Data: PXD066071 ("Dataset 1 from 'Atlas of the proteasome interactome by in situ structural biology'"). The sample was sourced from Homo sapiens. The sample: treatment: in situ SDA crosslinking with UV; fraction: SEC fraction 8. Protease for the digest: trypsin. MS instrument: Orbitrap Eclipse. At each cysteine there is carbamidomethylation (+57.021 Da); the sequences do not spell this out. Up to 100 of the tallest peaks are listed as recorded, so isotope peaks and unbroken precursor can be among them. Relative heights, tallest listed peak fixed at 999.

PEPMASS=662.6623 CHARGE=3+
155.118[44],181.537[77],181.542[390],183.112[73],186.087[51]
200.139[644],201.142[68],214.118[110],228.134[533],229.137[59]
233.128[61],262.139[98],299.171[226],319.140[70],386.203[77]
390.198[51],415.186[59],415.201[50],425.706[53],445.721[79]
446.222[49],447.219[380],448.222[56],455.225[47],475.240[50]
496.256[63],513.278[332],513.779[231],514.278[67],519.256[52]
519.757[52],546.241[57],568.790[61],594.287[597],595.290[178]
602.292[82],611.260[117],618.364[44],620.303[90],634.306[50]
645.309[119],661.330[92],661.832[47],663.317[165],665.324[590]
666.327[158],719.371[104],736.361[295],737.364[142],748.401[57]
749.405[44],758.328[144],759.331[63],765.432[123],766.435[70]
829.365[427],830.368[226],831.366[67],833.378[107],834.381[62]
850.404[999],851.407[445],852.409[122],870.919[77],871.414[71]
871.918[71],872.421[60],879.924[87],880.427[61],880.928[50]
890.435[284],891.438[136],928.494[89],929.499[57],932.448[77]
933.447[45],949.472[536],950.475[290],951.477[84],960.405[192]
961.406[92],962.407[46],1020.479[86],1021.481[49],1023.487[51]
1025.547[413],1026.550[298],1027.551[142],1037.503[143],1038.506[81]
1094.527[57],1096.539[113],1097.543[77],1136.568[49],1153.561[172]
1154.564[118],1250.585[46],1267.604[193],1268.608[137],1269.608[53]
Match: NLASSFVNGFVNAAFGQDK
How sure: 0.99
PTMs: none
Elemental formula: C89H132N24O28
Precursor error: +0.4 ppm
Intensity explained: 66%
Backbone bonds with an ion: 15 of 18
Protein match: 26S proteasome non-ATPase regulatory subunit 2 (PSMD2, Q13200)
Organism: Homo sapiens
Precursor neutral mass: 1984.965 Da
Specificity: one end was not made by the enzyme
Annotation: 850.404: y(8)+; 200.139: a(2)+; 594.287: y(5)+; 665.324: y(6)+; 949.472: y(9)+; 228.134: b(2)+; 851.407: y(8)+ iso1; 447.219: y(4)+; 736.361: y(7)+; 950.475: y(9)+ iso1; 890.435: b(9)+; 299.171: b(3)+; 1267.604: y(12)+; 595.290: y(5)+ iso1; 1153.561: y(11)+; 666.327: y(6)+ iso1; 1037.503: b(10)+; 737.364: y(7)+ iso1; 1268.608: y(12)+ iso1; 891.438: b(9)+ iso1; 852.409: y(8)+ iso2; 1154.564: y(11)+ iso1; 1096.539: y(10)+; 214.118: int(VN); 833.378: y(8)-NH3+; 719.371: b(7)+; 262.139: y(2)+; 620.303: b(6)+; 879.924: y(17)++; 1020.479: b(10)-NH3+; 951.477: y(9)+ iso2; 602.292: b(6)-H2O+; 1038.506: b(10)+ iso1; 386.203: b(4)+; 870.919: y(17)-H2O++; 1097.543: y(10)+ iso1; 932.448: y(9)-NH3+; 871.414: y(17)-H2O++ iso1; 871.918: y(17)-H2O++ iso2; 319.140: int(NGF); 201.142: a(2)+ iso1; 834.381: y(8)-NH3+ iso1; 880.427: y(17)++ iso1; 872.421: y(17)-H2O++ iso3; 229.137: b(2)+ iso1; 448.222: y(4)+ iso1; 1269.608: y(12)+ iso2; 425.706: y(8)++; 390.198: y(3)+; 186.087: int(NA); 475.240: y(9)++; 634.306: y(12)++; 880.928: y(17)++ iso2; 1021.481: b(10)-NH3+ iso1; 1136.568: b(11)+; 455.225: b(5)-H2O+; 1250.585: y(12)-NH3+; 933.447: y(9)-NH3+ iso1